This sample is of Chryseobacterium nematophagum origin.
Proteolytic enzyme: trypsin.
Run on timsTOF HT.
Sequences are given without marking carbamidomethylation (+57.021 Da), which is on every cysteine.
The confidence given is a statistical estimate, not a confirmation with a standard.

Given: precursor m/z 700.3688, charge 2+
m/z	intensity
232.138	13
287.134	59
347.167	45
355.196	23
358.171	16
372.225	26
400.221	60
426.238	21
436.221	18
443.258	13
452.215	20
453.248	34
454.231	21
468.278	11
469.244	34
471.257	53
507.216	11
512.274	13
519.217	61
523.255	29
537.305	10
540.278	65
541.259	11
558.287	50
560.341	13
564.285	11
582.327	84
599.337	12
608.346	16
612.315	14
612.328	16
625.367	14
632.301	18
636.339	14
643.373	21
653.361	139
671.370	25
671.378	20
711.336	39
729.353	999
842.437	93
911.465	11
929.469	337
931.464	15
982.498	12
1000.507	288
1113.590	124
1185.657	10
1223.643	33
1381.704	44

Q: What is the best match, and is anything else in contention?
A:
1. TGQLASIPIGDN(deam)GR (prob. 0.98)

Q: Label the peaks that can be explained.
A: 232.14 y2 | 347.17 y3 | 519.22 y5 | 632.30 y6 | 729.35 y7 | 842.44 y8 | 929.47 y9 | 1000.51 y10 | 1113.59 y11 | 287.13 b3 | 400.22 b4 | 471.26 b5 | 558.29 b6 | 671.37 b7 | 711.34 y7-H2O | 911.47 y9-H2O | 982.50 y10-H2O | 1223.64 y12-H2O | 612.33 y12-H2O++ | 453.25 b5-H2O | 454.23 b5-NH3 | 540.28 b6-H2O | 541.26 b6-NH3 | 653.36 b7-H2O | 372.23 a4 | 443.26 a5 | 643.37 a7

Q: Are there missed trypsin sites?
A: None present.